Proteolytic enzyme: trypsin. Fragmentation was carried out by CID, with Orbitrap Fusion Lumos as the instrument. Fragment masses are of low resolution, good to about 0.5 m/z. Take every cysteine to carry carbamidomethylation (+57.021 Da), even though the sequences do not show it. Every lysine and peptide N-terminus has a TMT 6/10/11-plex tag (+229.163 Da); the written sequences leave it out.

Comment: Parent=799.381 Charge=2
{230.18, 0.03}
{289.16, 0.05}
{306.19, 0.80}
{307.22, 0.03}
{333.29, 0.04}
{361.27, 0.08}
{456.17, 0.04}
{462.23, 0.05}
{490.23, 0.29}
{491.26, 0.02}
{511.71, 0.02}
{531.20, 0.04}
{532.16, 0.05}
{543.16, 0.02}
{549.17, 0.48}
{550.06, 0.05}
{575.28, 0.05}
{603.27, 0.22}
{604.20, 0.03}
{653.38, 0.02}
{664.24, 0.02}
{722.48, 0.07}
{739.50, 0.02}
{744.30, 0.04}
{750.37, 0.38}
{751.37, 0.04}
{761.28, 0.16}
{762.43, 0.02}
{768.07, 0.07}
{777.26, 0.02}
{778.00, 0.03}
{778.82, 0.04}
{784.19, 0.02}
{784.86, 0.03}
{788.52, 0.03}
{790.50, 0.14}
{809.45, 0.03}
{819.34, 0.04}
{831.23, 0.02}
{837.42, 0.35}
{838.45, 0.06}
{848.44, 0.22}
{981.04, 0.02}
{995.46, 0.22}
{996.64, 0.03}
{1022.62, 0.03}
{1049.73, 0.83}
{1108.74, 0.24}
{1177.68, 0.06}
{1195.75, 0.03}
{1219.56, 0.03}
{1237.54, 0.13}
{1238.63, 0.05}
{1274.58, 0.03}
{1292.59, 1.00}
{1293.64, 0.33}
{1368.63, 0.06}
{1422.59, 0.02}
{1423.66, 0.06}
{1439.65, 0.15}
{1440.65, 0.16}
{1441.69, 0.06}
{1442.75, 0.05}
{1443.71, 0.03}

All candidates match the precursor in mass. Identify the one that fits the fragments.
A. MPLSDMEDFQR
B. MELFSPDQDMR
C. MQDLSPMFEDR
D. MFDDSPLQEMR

Candidate B, MELFSPDQDMR. The b and y ion matches total 3 for A, 17 for B, 4 for C and 5 for D.

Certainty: firm, 99%
Annotated peaks: 306.19 y2 +MR, 549.17 y4 +QD, 664.24 y5 +D, 761.28 y6 +P, 848.44 y7 +S, 995.46 y8 +F, 1237.54 y10 +EL, 361.27 b1 +M, 490.23 b2 +E, 603.27 b3 +L, 750.37 b4 +F, 837.42 b5 +S, 1177.68 b8 +PDQ, 1292.59 b9 +D, 1423.66 b10 +M, 289.16 y2-NH3, 531.20 y4-H2O, 532.16 y4-NH3, 744.30 y6-NH3, 1219.56 y10-H2O, 819.34 b5-H2O, 1274.58 b9-H2O, 333.29 a1, 462.23 a2, 575.28 a3, 722.48 a4, 809.45 a5, 790.50 parent-H2O^2, 491.26 b2 iso1, 550.06 y4 iso1, 604.20 b3 iso1, 751.37 b4 iso1, 762.43 y6 iso1, 838.45 b5 iso1, 996.64 y8 iso1, 1238.63 y10 iso1, 1293.64 b9 iso1